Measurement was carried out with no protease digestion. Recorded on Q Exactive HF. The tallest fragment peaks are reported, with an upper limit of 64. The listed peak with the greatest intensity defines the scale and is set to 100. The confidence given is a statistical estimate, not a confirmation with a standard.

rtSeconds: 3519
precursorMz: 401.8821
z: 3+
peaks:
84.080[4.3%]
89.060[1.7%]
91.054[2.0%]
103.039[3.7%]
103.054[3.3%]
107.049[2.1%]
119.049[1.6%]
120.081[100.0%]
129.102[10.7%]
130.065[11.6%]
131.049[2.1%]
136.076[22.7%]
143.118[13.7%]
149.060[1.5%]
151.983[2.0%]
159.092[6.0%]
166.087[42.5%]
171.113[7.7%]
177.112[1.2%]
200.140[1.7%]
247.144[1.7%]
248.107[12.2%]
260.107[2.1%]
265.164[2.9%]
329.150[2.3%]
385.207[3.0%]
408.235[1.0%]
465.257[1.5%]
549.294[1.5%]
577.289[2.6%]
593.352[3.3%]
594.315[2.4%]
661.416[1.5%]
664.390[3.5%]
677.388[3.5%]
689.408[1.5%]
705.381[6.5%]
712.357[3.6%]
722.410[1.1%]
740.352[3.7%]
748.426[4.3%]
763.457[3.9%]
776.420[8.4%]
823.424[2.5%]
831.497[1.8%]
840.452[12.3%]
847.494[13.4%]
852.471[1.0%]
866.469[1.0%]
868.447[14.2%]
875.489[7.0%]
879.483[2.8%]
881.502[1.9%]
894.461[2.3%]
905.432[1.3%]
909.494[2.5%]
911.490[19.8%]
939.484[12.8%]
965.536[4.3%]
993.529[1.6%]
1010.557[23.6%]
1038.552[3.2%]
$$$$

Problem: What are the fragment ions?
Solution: 166.087 = y1 +F; 329.150 = y2 +Y; 905.432 = y6; 171.113 = b2 +VA; 689.408 = b6; 875.489 = b7 +W; 1038.552 = b8 +Y; 143.118 = a2; 661.416 = a6; 847.494 = a7; 1010.557 = a8; 200.140 = int(AK); 577.289 = int(SRFW); 84.080 = immonium K-NH3; 120.081 = immonium F; 136.076 = immonium Y; 159.092 = immonium W

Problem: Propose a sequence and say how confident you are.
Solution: VAKSRFWYF - secure, 99%

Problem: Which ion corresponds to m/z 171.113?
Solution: m/z 171.113 represents b2, namely the first 2 residues (VA), charge 1+.

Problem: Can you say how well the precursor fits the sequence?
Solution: We calculate m/z 401.8818, so the error is +0.7 ppm.

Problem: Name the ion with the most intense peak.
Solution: The ion at m/z 120.081 is immonium F, corresponding to the immonium ion of phenylalanine.

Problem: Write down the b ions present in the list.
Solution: b2, b6, b7 and b8.